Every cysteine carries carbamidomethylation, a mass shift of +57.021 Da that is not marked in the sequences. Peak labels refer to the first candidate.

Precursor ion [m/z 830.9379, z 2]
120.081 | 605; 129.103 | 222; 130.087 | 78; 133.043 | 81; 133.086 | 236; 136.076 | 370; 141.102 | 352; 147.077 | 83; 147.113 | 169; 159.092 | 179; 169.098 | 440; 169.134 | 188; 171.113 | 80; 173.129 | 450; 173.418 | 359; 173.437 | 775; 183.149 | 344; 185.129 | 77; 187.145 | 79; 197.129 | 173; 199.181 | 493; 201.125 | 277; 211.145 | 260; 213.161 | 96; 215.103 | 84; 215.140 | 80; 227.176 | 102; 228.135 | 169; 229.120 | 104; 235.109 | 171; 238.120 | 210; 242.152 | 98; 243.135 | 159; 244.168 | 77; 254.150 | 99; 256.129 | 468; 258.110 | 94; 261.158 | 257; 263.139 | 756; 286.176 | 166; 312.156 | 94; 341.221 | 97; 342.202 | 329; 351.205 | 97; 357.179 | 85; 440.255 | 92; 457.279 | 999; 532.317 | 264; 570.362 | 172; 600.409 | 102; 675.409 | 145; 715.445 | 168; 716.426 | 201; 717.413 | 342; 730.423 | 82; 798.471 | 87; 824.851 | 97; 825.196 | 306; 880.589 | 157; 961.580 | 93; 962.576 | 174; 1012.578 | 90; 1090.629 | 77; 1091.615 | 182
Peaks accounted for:
ion	m/z
immonium F	120.081
y1-18	129.103
y1-17	130.087
immonium C(cam)	133.043
y1	147.113
a2	199.181
b2	227.176
y2	261.158
b3	342.202
y4-17	440.255
y4	457.279
y5	570.362
y7	798.471
y9	1012.578
Candidate: LIDFCDVLDIPVNK, secure
Matched intensity: 27% | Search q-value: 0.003

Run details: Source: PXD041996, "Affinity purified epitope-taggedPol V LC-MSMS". Species of origin: Arabidopsis thaliana. Conditions of this sample: strain: T87 cell line; material: cultured cells; genotype: stably expressing 3xFLAG-10xHis-NRPE1 and GFP; extract: anti-FLAG affinity purified Pol V complex; medium: JPL3 medium. Digestion was done with trypsin. Fragmentation by HCD; spectra measured on Q Exactive.